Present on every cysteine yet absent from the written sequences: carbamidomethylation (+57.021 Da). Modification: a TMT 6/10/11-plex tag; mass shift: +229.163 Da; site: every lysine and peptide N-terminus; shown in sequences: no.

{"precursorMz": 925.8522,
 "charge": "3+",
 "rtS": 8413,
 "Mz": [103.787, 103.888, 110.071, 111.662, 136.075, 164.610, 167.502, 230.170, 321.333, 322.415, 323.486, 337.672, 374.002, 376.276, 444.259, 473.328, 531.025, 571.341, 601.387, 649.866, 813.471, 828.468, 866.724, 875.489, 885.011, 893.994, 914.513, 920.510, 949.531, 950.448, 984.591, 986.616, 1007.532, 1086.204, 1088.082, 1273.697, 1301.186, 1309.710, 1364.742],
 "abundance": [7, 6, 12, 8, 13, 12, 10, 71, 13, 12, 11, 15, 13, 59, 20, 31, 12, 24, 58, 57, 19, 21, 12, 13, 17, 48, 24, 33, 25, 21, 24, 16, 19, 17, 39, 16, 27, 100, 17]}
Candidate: GIGNLETVERIPFIEYNPQK
Confidence in the match: 0.99
Lower-ranked matches: none
PTMs: only the fixed ones | Mass error: -0.9 ppm | Cleavages seen: 10 of 19 | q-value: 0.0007 | Observed mass: 2774.535 Da | Residues the ladder does not order: G1-N4, L5-E6, V8-R10, P12-F13, Y16-N17, P18-Q19
Marked peaks: {"136.075": "Y immonium", "230.170": "tag ion", "376.276": "y1", "571.341": "b4", "601.387": "y3", "649.866": "b10(2+)", "813.471": "b6", "828.468": "b13(2+)", "885.011": "b14(2+)", "914.513": "b7", "949.531": "b15(2+)", "1007.532": "y6", "1088.082": "b17(2+)", "1364.742": "y9"}

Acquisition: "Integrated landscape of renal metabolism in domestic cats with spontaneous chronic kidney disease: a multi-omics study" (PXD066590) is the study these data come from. Sample from Felis catus. Conditions of this sample: material: kidney medulla. The proteins underwent trypsin digestion. For these measurements the instrument was Orbitrap Fusion Lumos.